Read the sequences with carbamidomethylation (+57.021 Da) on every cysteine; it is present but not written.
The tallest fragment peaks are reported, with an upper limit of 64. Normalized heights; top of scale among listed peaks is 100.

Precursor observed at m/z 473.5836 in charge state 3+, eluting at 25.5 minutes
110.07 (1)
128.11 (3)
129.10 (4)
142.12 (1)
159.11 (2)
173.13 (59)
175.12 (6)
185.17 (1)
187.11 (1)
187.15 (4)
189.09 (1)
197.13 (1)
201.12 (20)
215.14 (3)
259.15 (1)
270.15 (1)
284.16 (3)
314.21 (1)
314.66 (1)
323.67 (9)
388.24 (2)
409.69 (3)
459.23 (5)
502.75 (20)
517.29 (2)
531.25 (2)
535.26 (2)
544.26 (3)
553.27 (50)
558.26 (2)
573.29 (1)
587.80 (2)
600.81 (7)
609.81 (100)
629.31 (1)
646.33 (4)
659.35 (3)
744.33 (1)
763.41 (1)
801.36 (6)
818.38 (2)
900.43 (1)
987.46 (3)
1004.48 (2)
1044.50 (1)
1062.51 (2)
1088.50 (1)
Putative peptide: TVITSVGDEEGRR (0.99)
PTMs: none; Formula: C57H99N19O23; Calculated monoisotopic mass: 1417.7161 Da; Matched intensity: 92%; Backbone bonds with an ion: 10 of 12; Measured neutral mass: 1417.729 Da
Peak labels:
- y11++, 609.81
- a2, 173.13
- y10++, 553.27
- y9++, 502.75
- b2, 201.12
- y5++, 323.67
- y11-H2O++, 600.81
- y1, 175.12
- y7-NH3, 801.36
- y8++, 459.23
- internal IT-CO, 187.15
- y5, 646.33
- internal IT, 215.14
- y7++, 409.69
- y12++, 659.35
- y10-H2O++, 544.26
- y9-NH3, 987.46
- y3, 388.24
- y7, 818.38
- y4, 517.29
- internal SV-CO, 159.11
- y9, 1004.48
- internal IT-H2O, 197.13
- y8-NH3, 900.43
- internal TS, 189.09
- b3, 314.21
- y5-H2O++, 314.66
- y5-NH3, 629.31
- y6-NH3, 744.33
- internal SV, 187.11
- y4++, 259.15

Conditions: Origin (species): Homo sapiens. Fragmentation | HCD.